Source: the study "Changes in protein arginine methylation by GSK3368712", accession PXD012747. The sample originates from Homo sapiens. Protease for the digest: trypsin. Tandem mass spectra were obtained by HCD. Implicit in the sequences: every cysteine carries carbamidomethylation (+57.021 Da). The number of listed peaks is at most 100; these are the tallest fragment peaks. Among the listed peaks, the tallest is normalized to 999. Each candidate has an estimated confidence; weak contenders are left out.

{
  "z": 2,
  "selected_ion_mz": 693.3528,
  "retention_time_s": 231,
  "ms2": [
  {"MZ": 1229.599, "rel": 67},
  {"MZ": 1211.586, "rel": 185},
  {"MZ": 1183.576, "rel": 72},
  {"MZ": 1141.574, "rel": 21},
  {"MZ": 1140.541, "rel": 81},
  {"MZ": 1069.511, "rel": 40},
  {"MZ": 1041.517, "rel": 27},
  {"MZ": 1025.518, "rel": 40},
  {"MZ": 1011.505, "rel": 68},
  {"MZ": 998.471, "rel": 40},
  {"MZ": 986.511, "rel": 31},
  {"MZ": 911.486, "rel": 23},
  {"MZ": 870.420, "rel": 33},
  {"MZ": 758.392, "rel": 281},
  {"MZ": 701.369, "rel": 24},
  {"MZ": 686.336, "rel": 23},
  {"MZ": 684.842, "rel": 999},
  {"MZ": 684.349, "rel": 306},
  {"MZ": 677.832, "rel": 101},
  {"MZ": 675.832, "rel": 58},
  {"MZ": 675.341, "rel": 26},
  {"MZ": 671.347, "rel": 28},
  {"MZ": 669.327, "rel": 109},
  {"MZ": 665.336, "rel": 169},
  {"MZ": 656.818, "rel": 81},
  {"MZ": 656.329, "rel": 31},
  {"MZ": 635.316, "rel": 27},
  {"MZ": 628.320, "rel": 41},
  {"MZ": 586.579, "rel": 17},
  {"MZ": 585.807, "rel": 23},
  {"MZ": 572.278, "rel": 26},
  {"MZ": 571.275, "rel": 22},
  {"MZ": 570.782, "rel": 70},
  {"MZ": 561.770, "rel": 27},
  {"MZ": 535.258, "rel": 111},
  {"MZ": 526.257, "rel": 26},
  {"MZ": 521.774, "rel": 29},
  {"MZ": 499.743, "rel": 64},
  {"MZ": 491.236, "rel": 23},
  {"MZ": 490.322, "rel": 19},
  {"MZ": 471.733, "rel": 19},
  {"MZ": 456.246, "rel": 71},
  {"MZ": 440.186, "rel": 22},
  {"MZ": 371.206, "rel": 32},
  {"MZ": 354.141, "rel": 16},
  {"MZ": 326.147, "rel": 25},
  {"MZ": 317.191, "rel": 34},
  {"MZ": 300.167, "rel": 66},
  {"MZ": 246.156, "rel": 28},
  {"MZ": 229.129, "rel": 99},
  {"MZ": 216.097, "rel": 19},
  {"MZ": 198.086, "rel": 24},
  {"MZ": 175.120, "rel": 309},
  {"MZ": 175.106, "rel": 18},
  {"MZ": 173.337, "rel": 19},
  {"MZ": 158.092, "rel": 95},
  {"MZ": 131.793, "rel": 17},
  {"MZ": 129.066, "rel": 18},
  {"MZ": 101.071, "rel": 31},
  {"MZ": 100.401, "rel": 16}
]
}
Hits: {"AGSQGGR[Methyl]GGGAQAAAR": "high"}
Elemental formula: C53H92N24O20
Theoretical neutral mass: 1384.6920 Da
Precursor mass error: -0.7 ppm
Explained intensity: 75%
Backbone bonds with an ion: 10 of 15
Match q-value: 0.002
From protein: THO complex subunit 4 (ALYREF, Q86V81)
Protein positions: 32-47
Organism: Homo sapiens
Precursor neutral mass: 1384.691 Da
Order not fixed by the main ion series: A1-G2, G5-R7, G9-A11
Peak annotations:
684.842,p-NH3++
175.120,y1
684.349,p-H2O++
758.392,y9
1211.586,b15
535.258,b13++
229.129,y2-NH3
158.092,y1-NH3
1140.541,b14
456.246,y10-NH3++
570.782,b14++
300.167,y3-NH3
499.743,b12++
628.320,b7
1069.511,b13
998.471,b12
1025.518,y12-NH3
317.191,y3
870.420,b11
371.206,y4-NH3
101.071,a2
521.774,y12++
246.156,y2
1041.517,a13
561.770,b14-H2O++
526.257,b13-H2O++
326.147,b4-H2O
701.369,y8
198.086,b3-H2O
491.236,b12-NH3++
911.486,y10-NH3
585.807,y13++
440.186,b6-H2O
216.097,b3
129.066,b2